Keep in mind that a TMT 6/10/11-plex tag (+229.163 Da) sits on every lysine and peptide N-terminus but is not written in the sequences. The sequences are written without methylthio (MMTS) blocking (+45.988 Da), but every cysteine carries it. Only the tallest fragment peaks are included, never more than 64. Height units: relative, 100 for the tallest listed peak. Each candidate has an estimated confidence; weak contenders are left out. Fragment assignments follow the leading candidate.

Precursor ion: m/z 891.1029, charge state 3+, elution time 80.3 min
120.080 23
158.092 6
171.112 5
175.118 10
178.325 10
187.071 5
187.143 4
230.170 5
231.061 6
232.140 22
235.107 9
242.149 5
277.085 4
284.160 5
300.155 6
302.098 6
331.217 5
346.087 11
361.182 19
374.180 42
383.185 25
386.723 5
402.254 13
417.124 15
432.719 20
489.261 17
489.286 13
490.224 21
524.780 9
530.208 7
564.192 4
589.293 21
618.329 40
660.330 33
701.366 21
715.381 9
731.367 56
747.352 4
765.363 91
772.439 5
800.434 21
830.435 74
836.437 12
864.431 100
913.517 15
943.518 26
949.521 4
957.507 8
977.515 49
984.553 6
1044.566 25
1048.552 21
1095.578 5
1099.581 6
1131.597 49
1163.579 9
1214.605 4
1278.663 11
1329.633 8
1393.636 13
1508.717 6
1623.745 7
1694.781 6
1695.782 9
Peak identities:
mz,ion
175.118,y1+
232.140,y2+
361.182,y3+
490.224,y4+
589.293,y5+
660.330,y6+
731.367,y7+
830.435,y8+
943.518,y9+
1044.566,y10+
1131.597,y11+
1278.663,y12+
1508.717,y14+
1623.745,y15+
1694.781,y16+
331.217,b1+
402.254,b2+
489.286,b3+
618.329,b4+
765.363,b5+
864.431,b6+
977.515,b7+
1048.552,b8+
1163.579,b9+
1393.636,b11+
158.092,y1-NH3+
701.366,b5-CH4SO+
747.352,b5-H2O+
800.434,b6-CH4SO+
913.517,b7-CH4SO+
984.553,b8-CH4SO+
1099.581,b9-CH4SO+
1214.605,b10-CH4SO+
1329.633,b11-CH4SO+
836.437,a6+
949.521,a7+
171.112,internal VA
187.071,internal AD
231.061,internal DD
235.107,internal FS
242.149,internal VAA
277.085,internal EM[+15.9949]
300.155,internal LAD
302.098,internal ADD
346.087,internal DDN[+0.9840]
417.124,internal ADDN[+0.9840]
120.080,imm F
230.170,cleaved tag
1695.782,y16+ iso1
Matches:
1) TASEM[+15.9949]VLADDN[+0.9840]FSTIVAAVEEGR, probability 98%
Elemental formula: C110[13C]4H184N27[15N]O43S
Precursor mass error: -1.1 ppm
Intensity explained: 84%
Backbone bonds with an ion: 21 of 22
Neutral mass: 2670.287 Da
Order not fixed by the main ion series: D10-N11

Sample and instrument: The material is from Mus musculus. Conditions of this sample: strain: C57BL/6J; material: quadriceps muscle; extract: TiO2 phosphopeptide enrichment (acetyl-lysine flow-through); sex: female; mixed groups: young, aged, aged + Corylin, pooled reference. Digestion protease: trypsin. Spectra were acquired on Orbitrap Fusion Lumos.